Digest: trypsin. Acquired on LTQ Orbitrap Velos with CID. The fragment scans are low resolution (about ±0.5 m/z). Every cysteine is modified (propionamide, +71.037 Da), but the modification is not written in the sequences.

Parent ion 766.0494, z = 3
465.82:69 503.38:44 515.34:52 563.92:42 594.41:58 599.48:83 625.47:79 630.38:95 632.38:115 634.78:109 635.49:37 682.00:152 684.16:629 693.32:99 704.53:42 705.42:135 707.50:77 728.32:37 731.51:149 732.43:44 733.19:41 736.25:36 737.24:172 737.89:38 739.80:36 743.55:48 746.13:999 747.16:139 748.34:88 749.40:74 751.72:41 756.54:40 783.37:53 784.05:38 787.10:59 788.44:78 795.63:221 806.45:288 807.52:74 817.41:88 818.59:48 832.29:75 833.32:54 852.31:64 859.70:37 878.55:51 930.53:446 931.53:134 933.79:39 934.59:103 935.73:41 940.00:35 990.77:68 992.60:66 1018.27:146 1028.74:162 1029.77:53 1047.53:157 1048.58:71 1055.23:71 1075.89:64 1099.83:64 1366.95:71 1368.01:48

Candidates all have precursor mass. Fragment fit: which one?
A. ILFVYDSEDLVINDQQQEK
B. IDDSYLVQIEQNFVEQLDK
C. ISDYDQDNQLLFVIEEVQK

B, i.e. IDDSYLVQIEQNFVEQLDK. A count of matched b and y ions gives 1 for A, 16 for B and 6 for C.

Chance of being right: 99%
Ion assignments: y12 2+ at 746.13 | b7 at 806.45 | y13 2+ at 795.63 | y12-H2O 2+ at 737.24 | b9 at 1047.53 | y11 2+ at 682.00 | y6 at 731.51 | b17 2+ at 1018.27 | y5 at 632.38 | b8 at 934.59 | y10 2+ at 625.47 | b7-H2O at 788.44 | b6 at 707.50 | b7 M+1 at 807.52 | b9 M+1 at 1048.58 | y8 at 992.60 | y14 2+ at 852.31 | b5 at 594.41 | y7 at 878.55 | y6 M+1 at 732.43 | y4 at 503.38 | b8 M+1 at 935.73 | y15 2+ at 933.79